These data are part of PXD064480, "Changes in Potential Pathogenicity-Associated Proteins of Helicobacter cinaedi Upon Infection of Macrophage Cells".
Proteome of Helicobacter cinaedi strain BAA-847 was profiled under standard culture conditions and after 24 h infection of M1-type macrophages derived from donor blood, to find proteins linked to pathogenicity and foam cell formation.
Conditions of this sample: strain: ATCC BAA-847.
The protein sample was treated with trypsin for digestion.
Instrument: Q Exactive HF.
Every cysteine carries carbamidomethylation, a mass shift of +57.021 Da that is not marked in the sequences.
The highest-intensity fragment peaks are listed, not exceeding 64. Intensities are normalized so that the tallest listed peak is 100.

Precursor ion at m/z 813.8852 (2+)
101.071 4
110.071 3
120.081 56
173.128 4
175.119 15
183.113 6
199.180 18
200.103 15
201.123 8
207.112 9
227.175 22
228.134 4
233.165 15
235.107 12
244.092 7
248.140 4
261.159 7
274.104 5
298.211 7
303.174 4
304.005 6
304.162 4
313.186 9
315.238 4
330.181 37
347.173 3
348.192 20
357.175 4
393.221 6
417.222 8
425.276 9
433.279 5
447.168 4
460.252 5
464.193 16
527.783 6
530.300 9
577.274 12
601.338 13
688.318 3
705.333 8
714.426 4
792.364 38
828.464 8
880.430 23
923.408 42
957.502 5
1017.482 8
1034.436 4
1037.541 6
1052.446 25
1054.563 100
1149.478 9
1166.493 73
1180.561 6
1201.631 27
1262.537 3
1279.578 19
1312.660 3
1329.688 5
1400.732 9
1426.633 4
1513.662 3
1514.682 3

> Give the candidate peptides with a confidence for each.
ISFINEMSQICER (0.99)

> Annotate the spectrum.
y1	175.12
y2	304.16
y3	464.19
y4	577.27
y5	705.33
y6	792.36
y7	923.41
y8	1052.45
y9	1166.49
y10	1279.58
y11	1426.63
y12	1513.66
b2	201.12
b3	348.19
y3-NH3	447.17
y8-H2O	1034.44
y9-NH3	1149.48
y10-NH3	1262.54
b2-H2O	183.11
b3-H2O	330.18
a2	173.13
SF-CO internal	207.11
IN internal	228.13
FI-CO internal	233.17
SF internal	235.11
NE internal	244.09
FI internal	261.16
INE internal	357.18
immonium Q	101.07
immonium F	120.08
Probable second peptide in the scan: ILAQFPENLALNQR/2 at m/z 813.95, with b2 227.18, b3 298.21, y3 417.22, y4 530.30, y5 601.34, y6 714.43, y7 828.46, y9 1054.56, y10 1201.63, y11 1329.69, y12 1400.73